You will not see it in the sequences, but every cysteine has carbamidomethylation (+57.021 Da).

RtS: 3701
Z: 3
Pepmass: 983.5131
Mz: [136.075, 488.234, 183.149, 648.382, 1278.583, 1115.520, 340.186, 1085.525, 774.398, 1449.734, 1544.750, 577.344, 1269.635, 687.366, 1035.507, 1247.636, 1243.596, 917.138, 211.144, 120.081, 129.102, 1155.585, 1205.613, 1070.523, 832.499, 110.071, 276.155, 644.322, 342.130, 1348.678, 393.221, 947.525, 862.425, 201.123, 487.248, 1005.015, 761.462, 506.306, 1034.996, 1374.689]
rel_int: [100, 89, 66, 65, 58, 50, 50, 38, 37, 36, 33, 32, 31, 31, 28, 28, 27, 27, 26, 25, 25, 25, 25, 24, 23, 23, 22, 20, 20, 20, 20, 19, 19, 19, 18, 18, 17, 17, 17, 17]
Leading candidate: ISPIEVDSVLLTHPDVSQGVAFGVPDEK
Est. probability: 90%
Lower-ranked matches: -
Elemental formula: C132H210N32O44; Calculated monoisotopic mass: 2947.5179 Da; Matched intensity: 34%; Backbone bonds with an ion: 9 of 27; Neutral mass: 2947.517 Da
Ions assigned:
imm H: 110.07
imm F: 120.08
y1-H2O: 129.10
b2: 201.12
y2: 276.16
internal-PIE: 340.19
internal-PDE: 342.13
y4: 488.23
y6: 644.32
y8: 862.43
y19++: 1005.02
y22++: 1155.59
y24++: 1269.64
y26++: 1374.69
y15: 1544.75

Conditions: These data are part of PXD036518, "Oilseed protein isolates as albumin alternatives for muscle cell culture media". Recorded for this sample: organism: Brassica napus; material: rapeseed protein isolate; extract: alkaline extraction, acid precipitation, soluble at pH 7.2, ultrafiltration 3 kDa. Proteolysis: trypsin. These are HCD spectra acquired on Orbitrap Exploris 480.